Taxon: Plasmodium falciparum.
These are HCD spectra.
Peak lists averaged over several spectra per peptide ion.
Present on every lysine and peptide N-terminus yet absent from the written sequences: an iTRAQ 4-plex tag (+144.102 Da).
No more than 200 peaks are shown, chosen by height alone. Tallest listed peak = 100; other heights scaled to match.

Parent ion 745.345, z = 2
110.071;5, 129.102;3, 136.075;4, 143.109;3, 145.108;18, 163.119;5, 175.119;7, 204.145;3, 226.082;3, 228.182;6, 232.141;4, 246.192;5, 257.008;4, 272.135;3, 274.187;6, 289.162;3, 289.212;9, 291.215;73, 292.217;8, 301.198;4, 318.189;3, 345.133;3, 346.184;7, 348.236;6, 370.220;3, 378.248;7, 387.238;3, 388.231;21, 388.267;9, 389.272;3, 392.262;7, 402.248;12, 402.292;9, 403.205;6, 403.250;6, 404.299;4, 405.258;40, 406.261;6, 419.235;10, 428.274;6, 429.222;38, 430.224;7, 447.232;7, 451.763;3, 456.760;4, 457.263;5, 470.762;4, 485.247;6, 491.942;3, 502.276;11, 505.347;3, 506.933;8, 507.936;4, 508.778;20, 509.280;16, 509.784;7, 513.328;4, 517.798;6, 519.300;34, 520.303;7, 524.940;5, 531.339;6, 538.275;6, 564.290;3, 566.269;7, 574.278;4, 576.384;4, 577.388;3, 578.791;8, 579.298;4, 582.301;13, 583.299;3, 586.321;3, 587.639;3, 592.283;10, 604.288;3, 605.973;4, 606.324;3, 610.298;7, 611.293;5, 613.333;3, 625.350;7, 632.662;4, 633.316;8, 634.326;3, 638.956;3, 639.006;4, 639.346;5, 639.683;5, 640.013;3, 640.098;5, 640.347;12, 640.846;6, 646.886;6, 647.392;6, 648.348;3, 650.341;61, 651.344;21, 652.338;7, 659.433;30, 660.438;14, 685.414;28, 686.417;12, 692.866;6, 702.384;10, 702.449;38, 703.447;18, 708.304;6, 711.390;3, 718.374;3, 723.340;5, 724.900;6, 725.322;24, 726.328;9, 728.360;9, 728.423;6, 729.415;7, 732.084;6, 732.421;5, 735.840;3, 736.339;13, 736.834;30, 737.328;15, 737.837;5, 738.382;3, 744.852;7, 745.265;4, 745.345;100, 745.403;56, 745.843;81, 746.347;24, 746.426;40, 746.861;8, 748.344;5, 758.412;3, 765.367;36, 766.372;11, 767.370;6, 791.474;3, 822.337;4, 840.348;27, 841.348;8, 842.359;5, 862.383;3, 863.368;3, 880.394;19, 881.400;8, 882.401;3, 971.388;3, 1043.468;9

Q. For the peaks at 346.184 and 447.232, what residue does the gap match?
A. Gap: 101.048 | Match: threonine (T) | Residue mass: 101.048

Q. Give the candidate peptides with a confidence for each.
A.
- SNTYDDMNNK	0.99

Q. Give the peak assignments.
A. 136.08 immonium Y; 145.11 cleaved tag; 204.15 a1; 232.14 b1; 274.19 y1-NH3; 291.22 y1; 292.22 y1 isotope; 318.19 a2; 346.18 b2; 388.23 y2-NH3; 405.26 y2; 406.26 y2 isotope; 419.24 a3; 429.22 b3-H2O; 430.22 b3-H2O isotope; 447.23 b3; 502.28 y3-NH3; 519.30 y3; 520.30 y3 isotope; 582.30 a4; 583.30 a4 isotope; 592.28 b4-H2O; 610.30 b4; 611.29 b4 isotope; 633.32 y4-NH3; 634.33 y4-NH3 isotope; 650.34 y4; 651.34 y4 isotope; 652.34 y4 2nd isotope; 725.32 b5; 726.33 b5 isotope; 736.34 p-H2O 2+; 736.83 p-NH3 2+; 737.33 p-NH3 2+ isotope; 737.84 p-NH3 2+ 2nd isotope; 745.35 p 2+; 745.84 p 2+ isotope; 746.35 p 2+ 2nd isotope; 746.86 p 2+ 3rd isotope; 748.34 y5-NH3; 765.37 y5; 766.37 y5 isotope; 767.37 y5 2nd isotope; 822.34 b6-H2O; 840.35 b6; 841.35 b6 isotope; 842.36 b6 2nd isotope; 862.38 y6-H2O; 863.37 y6-NH3; 880.39 y6; 881.40 y6 isotope; 882.40 y6 2nd isotope; 971.39 b7

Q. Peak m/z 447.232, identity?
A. m/z 447.232 is assigned as b3, that is, the first 3 residues (SNT), charge 1+.